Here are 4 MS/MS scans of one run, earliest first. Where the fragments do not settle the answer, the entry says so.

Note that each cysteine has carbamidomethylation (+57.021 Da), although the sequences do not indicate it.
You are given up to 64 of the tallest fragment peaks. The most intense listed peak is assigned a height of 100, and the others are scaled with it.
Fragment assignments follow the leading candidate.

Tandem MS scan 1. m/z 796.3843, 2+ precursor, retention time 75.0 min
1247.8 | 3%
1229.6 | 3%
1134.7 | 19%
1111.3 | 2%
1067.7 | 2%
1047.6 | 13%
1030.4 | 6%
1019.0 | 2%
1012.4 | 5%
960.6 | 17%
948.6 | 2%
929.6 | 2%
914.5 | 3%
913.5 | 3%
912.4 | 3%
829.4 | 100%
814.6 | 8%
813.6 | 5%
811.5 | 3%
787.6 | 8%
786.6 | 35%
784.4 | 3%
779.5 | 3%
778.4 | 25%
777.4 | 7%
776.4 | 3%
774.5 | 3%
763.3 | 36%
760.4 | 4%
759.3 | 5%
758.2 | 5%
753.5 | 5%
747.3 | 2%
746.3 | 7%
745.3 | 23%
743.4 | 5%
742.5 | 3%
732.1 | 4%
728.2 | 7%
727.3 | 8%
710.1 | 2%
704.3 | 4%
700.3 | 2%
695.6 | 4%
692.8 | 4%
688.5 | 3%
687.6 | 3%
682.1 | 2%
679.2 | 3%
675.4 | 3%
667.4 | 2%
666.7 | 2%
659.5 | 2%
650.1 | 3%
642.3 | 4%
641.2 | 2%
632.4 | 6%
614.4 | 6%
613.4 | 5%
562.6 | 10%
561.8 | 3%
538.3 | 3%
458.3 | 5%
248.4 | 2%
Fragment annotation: 248.4 [y2 +TK], 562.6 [y5 +NEA], 675.4 [y6 +I], 829.4 [y8 +PG], 960.6 [y9 +M], 1047.6 [y10 +S], 1134.7 [y11 +S], 1247.8 [y12 +I], 458.3 [b4], 632.4 [b6 +SS], 763.3 [b7 +M], 811.5 [y8-H2O], 614.4 [b6-H2O], 745.3 [b7-H2O], 1012.4 [b10-H2O]
Likeliest peptide: TDQISSMPGINEATK
Certainty: 99%
Calculated monoisotopic mass: 1590.7559 Da
Precursor mass error: -1.2 ppm
Matched intensity: 51%
Species: Saccharomyces cerevisiae
Order not shown by the fragments: T1-Q3, P8-G9, N11-A13, T14-K15

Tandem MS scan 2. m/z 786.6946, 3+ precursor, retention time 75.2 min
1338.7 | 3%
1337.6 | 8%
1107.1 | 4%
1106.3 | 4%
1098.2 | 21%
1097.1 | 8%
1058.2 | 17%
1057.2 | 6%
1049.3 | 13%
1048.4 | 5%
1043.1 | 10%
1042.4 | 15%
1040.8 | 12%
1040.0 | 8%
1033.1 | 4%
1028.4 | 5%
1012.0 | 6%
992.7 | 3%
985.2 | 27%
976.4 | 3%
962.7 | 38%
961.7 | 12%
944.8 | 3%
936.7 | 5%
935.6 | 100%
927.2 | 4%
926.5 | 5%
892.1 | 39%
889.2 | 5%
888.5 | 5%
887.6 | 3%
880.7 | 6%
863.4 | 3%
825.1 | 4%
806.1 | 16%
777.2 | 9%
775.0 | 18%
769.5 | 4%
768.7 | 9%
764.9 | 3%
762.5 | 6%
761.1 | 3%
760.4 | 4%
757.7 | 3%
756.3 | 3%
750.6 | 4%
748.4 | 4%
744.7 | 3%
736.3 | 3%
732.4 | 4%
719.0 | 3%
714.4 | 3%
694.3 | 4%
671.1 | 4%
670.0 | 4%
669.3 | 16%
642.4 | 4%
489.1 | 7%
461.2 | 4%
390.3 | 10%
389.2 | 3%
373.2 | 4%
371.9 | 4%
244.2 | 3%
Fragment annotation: 389.2 [y3 +IEK], 1028.4 [y8], 1337.6 [y11 +PVL], 669.3 [y11++], 719.0 [y12++ +V], 762.5 [y13++ +S], 806.1 [y14++ +S], 863.4 [y15++ +D], 892.1 [y16++ +G], 935.6 [y17++ +S], 489.1 [b4], 1106.3 [b20++], 985.2 [y18++ or b18++], 1042.4 [y19++ or b19++], 1338.7 [y11 13C]
Likeliest peptide: CNDVSGDSSVPVLHCNEVIEK
Certainty: 99%
Calculated monoisotopic mass: 2357.0628 Da
Precursor mass error: -0.3 ppm
Matched intensity: 44%
Species: Saccharomyces cerevisiae
Order not shown by the fragments: C1-V4, P11-L13, H14-V18, I19-E20

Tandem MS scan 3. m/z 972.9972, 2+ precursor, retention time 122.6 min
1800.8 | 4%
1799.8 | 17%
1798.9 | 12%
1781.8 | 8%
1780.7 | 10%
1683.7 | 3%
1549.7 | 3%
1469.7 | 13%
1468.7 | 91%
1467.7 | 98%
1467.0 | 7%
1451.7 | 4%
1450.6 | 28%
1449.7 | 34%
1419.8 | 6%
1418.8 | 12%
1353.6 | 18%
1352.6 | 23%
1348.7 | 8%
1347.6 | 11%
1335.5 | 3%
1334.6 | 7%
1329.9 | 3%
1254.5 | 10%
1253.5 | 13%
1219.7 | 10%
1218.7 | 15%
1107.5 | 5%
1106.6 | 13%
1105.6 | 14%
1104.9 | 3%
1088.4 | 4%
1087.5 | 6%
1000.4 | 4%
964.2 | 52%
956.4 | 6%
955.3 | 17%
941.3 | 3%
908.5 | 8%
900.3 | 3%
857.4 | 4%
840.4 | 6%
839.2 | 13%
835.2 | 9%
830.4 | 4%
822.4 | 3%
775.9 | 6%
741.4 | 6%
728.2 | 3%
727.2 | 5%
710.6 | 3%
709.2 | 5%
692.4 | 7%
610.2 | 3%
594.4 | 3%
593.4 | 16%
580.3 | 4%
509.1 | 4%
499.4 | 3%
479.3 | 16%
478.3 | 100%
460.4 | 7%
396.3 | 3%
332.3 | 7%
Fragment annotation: none made
Likeliest peptide: no reliable match

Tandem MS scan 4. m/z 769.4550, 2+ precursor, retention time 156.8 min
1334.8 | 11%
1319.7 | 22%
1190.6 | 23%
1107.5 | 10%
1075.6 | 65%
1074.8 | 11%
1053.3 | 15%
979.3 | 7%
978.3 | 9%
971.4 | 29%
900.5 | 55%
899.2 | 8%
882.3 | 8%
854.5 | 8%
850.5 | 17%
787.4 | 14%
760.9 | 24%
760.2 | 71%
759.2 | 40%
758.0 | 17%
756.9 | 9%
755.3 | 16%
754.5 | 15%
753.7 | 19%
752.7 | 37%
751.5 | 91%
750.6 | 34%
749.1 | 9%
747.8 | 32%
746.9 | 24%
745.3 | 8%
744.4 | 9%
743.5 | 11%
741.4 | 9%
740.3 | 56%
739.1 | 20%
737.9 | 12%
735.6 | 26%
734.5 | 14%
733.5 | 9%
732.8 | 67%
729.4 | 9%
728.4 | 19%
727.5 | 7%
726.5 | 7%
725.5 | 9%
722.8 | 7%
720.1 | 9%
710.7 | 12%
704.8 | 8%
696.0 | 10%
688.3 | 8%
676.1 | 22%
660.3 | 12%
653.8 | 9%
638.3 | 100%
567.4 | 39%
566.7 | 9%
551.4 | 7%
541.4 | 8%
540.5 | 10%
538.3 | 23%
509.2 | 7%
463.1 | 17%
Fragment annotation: none made
Likeliest peptide: no reliable match

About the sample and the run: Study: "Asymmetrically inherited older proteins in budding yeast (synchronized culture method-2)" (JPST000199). The material is from Saccharomyces cerevisiae. The sample: run type: fraction series; material: daughter cells; time: one synchronized cell cycle from virgin G1 cells; fraction: 3. Peptides were generated by digestion with trypsin. The measurements were made on LTQ Orbitrap. Expect fragment mass errors of up to 0.5 m/z.